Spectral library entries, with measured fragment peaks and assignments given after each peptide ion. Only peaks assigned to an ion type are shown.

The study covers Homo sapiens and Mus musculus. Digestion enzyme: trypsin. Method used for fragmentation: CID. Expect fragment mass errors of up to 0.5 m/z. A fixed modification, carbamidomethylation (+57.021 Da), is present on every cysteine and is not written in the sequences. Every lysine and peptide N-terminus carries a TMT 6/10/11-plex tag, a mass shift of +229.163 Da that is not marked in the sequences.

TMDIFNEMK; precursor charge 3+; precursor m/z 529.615
```text
254.1 3 (y2++)
366.7 10 (y4-H2O++)
375.9 100 (y4++)
419.4 13 (b5++)
449.2 6 (y5++)
476.2 10 (b6++)
507.2 60 (y2+)
508.4 7 (y2+ isotope)
523.7 63 (precursor-H2O+++)
540.8 99 (b7++)
606.4 63 (b8++)
636.2 14 (y3+)
690.2 28 (b4+)
691.3 7 (b4+ isotope)
750.2 5 (y4+)
837.3 31 (b5+)
838.4 11 (b5+ isotope)
951.4 6 (b6+)
```
Est. probability: 99%

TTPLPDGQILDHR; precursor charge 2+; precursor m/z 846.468
```text
294.2 7 (y2-H2O+)
312.1 42 (y2+)
331.1 5 (b1+)
432.1 10 (b2+)
642.5 6 (b4+)
820.2 11 (y7-H2O+)
837.0 16 (precursor-H2O++)
838.1 46 (y7+)
854.5 16 (b6+)
855.4 9 (b6+ isotope)
1050.4 9 (y9+)
1051.5 3 (y9+ isotope)
1260.3 15 (y11+)
1261.2 6 (y11+ isotope)
1380.4 100 (b11+)
1381.4 35 (b11+ isotope)
```
Est. probability: 99%